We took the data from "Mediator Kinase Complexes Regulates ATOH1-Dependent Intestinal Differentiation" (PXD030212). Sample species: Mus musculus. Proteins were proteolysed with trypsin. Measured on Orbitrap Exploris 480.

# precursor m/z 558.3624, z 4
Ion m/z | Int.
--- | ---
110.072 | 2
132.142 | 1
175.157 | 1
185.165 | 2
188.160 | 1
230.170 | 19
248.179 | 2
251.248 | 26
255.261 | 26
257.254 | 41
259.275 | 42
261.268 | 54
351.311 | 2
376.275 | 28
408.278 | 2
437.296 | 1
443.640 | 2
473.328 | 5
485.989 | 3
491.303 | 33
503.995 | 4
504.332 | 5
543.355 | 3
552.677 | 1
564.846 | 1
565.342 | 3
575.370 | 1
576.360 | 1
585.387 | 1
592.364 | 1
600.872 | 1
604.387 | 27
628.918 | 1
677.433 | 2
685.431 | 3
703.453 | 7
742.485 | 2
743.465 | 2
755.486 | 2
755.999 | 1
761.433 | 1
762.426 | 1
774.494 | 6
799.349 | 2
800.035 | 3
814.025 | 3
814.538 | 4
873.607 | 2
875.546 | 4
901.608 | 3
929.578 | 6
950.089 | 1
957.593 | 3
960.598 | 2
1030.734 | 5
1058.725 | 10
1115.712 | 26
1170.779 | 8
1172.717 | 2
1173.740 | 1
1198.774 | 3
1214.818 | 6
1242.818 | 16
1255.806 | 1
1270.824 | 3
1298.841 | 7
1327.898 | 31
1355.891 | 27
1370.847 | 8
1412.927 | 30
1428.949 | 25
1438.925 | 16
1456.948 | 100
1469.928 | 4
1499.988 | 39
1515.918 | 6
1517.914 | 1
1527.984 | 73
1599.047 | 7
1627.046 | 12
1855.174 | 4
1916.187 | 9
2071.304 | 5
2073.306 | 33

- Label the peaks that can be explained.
  1456.948 b7
1527.984 b8
1499.988 a8
491.303 y2
1327.898 a6
376.275 y1
604.387 y3
1355.891 b6
1115.712 p++
1428.949 a7
230.170 intact tag
1242.818 b5
1438.925 b7-H2O
1627.046 b9
1058.725 b3
703.453 y4
1599.047 a9
1214.818 a5
774.494 y5
1030.734 a3
875.546 y6
1855.174 b11
814.025 b9++
685.431 y4-H2O
755.486 b8-H2O++
1172.717 y9

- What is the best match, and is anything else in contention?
  - (tmt)-NK(tmt)K(tmt)PSLTAVIDK(tmt) | 0.99

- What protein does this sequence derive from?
  Mediator of RNA polymerase II transcription subunit 1 (Med1, Q925J9), residues 1300 to 1311.

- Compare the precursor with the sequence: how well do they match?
  m/z (calc) = 558.3631; error = -1.2 ppm.

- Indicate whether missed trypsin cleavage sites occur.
  1 missed: after K2.

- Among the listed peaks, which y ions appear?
  y1, y2, y3, y4, y5, y6 and y9.